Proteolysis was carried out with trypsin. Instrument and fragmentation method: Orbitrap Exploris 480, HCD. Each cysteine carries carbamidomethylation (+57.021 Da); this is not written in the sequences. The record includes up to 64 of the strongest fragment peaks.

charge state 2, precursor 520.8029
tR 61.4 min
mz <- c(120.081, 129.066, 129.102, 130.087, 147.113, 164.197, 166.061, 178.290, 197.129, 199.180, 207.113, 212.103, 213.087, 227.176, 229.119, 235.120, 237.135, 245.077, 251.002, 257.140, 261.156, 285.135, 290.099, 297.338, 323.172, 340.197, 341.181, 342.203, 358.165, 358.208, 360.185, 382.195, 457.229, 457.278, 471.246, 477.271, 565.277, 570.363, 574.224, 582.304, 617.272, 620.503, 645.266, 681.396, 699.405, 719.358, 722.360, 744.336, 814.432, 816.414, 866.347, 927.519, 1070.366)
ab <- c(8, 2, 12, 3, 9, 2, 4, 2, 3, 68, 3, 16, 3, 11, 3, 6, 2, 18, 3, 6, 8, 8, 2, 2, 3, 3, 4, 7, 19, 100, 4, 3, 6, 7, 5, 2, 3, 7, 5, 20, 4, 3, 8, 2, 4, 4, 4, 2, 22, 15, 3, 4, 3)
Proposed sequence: LIDELVPNK, very strong
Calculated mass: 1039.5914 Da | Mass error: -0.1 ppm | Intensity explained: 71% | Bonds covered: 8 of 8
Fragment matches: 129.102: y1-H2O; 130.087: y1-NH3; 147.113: y1; 197.129: int. VP; 199.180: a2; 212.103: int. PN; 227.176: b2; 229.119: int. ID; 245.077: int. DE; 261.156: y2; 340.197: y3-H2O; 341.181: y3-NH3; 342.203: b3; 358.165: int. IDE; 358.208: y3; 457.229: int. DELV; 457.278: y4; 471.246: b4; 570.363: y5; 681.396: y6-H2O; 699.405: y6; 814.432: y7; 927.519: y8